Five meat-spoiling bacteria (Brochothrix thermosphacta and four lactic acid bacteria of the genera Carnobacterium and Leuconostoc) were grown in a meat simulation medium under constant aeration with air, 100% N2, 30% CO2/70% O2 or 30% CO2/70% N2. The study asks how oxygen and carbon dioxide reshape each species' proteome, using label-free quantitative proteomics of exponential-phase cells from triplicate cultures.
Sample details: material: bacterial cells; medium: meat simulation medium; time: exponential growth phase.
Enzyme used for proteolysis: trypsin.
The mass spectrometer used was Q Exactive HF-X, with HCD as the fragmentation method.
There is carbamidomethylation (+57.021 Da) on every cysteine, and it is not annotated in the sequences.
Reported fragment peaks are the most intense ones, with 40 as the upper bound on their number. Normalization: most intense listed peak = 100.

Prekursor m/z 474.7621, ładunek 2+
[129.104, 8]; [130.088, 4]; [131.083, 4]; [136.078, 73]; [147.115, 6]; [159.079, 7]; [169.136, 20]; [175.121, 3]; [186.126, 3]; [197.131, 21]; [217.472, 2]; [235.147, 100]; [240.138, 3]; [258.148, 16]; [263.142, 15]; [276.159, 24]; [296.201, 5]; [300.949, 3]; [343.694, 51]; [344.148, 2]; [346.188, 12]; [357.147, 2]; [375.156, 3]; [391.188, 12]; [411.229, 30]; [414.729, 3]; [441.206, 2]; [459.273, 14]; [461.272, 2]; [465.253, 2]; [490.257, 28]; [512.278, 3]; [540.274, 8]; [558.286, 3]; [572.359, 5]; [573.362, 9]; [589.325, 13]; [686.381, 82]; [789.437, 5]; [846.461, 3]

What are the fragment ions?
147.115 -> y1 +K | 276.159 -> y2 +E | 391.188 -> y3 +D | 490.257 -> y4 +V | 589.325 -> y5 +V | 686.381 -> y6 +P | 343.694 -> y6++ | 263.142 -> b2 +YV | 129.104 -> y1-H2O | 130.088 -> y1-NH3 | 258.148 -> y2-H2O | 235.147 -> a2 | 169.136 -> internal VP-CO | 197.131 -> internal VP | 296.201 -> internal VPV | 344.148 -> internal VDE | 411.229 -> internal PVVD | 540.274 -> internal PVVDE | 136.078 -> immonium Y

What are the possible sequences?
1. YVPVVDEK	0.99
Further peaks fit a co-eluting peptide: TGTDILGNR, 2+, precursor 473.76. Ions: 159.079 -> b2 | 175.121 -> y1 | 346.188 -> y3 | 375.156 -> b4 | 459.273 -> y4 | 572.359 -> y5